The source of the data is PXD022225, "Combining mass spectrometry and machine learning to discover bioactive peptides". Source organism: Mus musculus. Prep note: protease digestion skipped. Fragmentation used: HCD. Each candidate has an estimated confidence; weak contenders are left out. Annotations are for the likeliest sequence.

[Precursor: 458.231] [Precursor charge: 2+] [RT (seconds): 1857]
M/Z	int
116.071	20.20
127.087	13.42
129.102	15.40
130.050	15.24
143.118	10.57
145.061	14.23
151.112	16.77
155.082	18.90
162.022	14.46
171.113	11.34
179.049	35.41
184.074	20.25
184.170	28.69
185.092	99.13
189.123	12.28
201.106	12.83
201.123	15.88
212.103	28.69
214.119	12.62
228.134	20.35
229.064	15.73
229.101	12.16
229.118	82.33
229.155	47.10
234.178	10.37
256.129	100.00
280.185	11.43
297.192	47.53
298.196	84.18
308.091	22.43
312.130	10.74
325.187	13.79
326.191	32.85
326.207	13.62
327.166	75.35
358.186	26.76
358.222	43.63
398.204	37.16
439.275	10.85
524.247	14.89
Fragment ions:
ion	m/z
b3	256.129
b2	185.092
b4	327.166
b5	398.204
a3	228.134
b7-H2O	524.247
int(AAA)	214.119
y2	189.123
y2-H2O	171.113
Best match: (ac)-AAAAASGAGGVA, highly likely
Modified residues: acetylation on the N-terminus | Formula: C37H62N12O15 | Calculated mass: 914.4458 Da | Explained intensity: 33% | Protein: Serine/threonine-protein kinase SIK3 (Sik3, Q6P4S6) | Residues: 2-13 | Organism: Mus musculus